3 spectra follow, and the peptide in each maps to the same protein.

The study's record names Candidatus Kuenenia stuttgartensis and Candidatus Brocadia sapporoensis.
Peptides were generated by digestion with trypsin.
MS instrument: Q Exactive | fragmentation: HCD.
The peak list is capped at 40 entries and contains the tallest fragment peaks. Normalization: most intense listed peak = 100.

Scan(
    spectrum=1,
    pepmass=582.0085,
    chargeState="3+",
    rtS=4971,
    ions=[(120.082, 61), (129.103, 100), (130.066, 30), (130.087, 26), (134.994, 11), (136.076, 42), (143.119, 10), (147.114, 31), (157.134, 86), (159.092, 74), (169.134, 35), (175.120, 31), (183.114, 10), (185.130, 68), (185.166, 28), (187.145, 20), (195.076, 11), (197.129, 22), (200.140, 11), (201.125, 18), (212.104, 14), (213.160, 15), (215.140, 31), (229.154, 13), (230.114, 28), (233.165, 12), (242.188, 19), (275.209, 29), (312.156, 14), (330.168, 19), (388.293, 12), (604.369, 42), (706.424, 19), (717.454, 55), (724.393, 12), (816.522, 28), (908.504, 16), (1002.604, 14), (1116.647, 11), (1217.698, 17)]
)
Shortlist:
- LALTQTNWVISELKK [99%]
Assignments:
147.114  y_1
275.209  y_2
388.293  y_3
604.369  y_5
717.454  y_6
816.522  y_7
1002.604  y_8
1116.647  y_9
1217.698  y_10
185.130  b_2
129.103  y_1-H2O
130.087  y_1-NH3
157.134  a_2
183.114  IS-H2O internal
185.166  VI-CO internal
187.145  LT-CO internal
197.129  LT-H2O internal
201.125  IS internal
212.104  TQ-H2O internal
213.160  VI internal
215.140  LT internal
230.114  TQ internal
242.188  LK internal
312.156  ISE-H2O internal
330.168  ISE internal
159.092  imm. W

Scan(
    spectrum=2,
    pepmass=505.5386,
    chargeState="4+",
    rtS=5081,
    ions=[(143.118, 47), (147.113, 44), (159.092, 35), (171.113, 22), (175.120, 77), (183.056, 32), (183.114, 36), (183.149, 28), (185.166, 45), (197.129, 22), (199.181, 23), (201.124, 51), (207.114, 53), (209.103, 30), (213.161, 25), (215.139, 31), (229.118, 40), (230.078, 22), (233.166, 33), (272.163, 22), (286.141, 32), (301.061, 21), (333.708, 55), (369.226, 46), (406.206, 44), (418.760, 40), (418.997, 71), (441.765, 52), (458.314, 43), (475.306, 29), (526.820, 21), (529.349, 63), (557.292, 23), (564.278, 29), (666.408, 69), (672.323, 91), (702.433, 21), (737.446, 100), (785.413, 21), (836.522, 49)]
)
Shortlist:
- KLEADDLDGIIVAHAGLIR [99%]
Assignments:
175.120  y_1
458.314  y_4
529.349  y_5
666.408  y_6
333.708  y_6 2+
737.446  y_7
369.226  y_7 2+
836.522  y_8
418.760  y_8 2+
475.306  y_9 2+
557.292  b_5
672.323  b_6
785.413  b_7
143.118  GI-CO internal
171.113  GI internal
185.166  IV-CO internal
201.124  DL-CO internal
209.103  AH internal
213.161  IV internal
229.118  DL internal
286.141  LDG internal

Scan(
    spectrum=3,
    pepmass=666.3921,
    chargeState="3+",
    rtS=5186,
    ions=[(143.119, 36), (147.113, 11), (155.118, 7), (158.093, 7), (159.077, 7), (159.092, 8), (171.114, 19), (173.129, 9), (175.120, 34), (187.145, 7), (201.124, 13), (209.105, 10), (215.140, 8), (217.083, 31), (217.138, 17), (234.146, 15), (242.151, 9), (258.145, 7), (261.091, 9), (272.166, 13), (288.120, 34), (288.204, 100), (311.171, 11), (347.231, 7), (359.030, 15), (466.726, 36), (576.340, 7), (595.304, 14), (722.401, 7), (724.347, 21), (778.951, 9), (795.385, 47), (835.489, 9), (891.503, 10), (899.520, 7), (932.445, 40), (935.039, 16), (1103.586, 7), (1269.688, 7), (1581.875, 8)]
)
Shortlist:
- KAQLLALRPDFEIVDLR [99%]
Assignments:
175.120  y_1
288.204  y_2
891.503  y_7
1103.586  y_9
722.401  y_12 2+
778.951  y_13 2+
835.489  y_14 2+
899.520  y_15 2+
935.039  y_16 2+
158.093  y_1-NH3
311.171  b_3-NH3

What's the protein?
Porphobilinogen deaminase (HemC, Q1Q7D2, Kuenenia stuttgartiensis).

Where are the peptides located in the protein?
LALTQTNWVISELKK (19-33), KAQLLALRPDFEIVDLR (137-153), KLEADDLDGIIVAHAGLIR (162-180).

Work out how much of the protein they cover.
Residue count: 51 covered of 319 total (16%).